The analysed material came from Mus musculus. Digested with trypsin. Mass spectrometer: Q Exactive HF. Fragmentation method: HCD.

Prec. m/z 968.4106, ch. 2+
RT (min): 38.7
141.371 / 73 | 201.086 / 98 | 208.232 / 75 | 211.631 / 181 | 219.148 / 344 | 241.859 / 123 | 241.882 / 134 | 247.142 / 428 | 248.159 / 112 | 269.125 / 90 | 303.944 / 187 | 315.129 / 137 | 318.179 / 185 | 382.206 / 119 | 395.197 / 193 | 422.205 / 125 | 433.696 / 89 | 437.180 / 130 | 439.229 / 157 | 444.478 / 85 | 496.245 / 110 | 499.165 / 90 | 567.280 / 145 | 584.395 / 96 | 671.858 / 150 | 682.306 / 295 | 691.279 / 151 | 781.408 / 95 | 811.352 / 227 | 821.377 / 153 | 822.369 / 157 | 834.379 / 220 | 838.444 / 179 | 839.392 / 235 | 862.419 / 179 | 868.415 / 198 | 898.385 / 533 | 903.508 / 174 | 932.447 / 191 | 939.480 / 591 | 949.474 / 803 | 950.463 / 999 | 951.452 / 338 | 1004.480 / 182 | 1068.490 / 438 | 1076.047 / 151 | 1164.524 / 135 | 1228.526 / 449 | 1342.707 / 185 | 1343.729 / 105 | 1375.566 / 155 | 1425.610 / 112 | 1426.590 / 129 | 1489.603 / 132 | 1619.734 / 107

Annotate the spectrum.
| m/z | ion |
|---|---|
| 248.159 | y2 |
| 395.197 | y3 |
| 496.245 | y4 |
| 567.280 | y5 |
| 682.306 | y6 |
| 811.352 | y7 |
| 898.385 | y8 |
| 1068.490 | y10 |
| 1228.526 | y11 |
| 1375.566 | y12 |
| 1489.603 | y13 |
| 247.142 | b2 |
| 318.179 | b3 |
| 1164.524 | y11-CH4SO |
| 1425.610 | y13-CH4SO |
| 691.279 | b6-NH3 |
| 219.148 | a2 |
| 315.129 | internal-AEN |

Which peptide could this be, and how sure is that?
VFAENM(ox)C(cam)GLSEDATM(ox)TK (confident, 99%)

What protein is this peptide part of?
Myosin-binding protein C, slow-type (Mybpc1, A0A571BEN1), residues 974 to 990.